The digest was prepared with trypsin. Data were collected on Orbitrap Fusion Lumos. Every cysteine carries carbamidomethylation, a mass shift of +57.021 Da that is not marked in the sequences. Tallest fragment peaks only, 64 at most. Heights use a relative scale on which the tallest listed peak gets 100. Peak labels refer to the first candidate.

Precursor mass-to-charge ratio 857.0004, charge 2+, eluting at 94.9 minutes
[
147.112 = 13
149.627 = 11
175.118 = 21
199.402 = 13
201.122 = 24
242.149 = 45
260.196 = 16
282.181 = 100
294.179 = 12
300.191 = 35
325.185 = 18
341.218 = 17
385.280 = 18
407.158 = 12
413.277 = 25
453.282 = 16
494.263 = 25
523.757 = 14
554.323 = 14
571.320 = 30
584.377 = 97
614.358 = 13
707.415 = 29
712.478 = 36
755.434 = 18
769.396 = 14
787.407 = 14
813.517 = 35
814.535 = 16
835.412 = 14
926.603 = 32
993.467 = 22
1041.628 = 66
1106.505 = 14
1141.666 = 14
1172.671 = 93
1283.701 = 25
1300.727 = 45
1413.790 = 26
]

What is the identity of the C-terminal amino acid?
It is lysine (K).

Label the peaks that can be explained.
147.11 is y1, 260.20 is y2, 584.38 is y5, 712.48 is y6, 813.52 is y7, 926.60 is y8, 1041.63 is y9, 1172.67 is y10, 1300.73 is y11, 707.42 is y12++, 201.12 is b2, 300.19 is b3, 413.28 is b4, 787.41 is b7, 1283.70 is y11-NH3, 282.18 is b3-H2O, 769.40 is b7-H2O, 385.28 is a4, 242.15 is int LQ, 325.19 is int PVQ, 341.22 is int VLQ, 453.28 is int KPVQ

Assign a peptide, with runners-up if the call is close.
LSVLQMDITKPVQIK
Confidence: 99%

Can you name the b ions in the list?
b2, b3, b4 and b7.

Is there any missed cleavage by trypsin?
None.

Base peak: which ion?
At m/z 282.181 the ion is b3-H2O, which denotes the first 3 residues (LSV), charge 1+ after loss of water.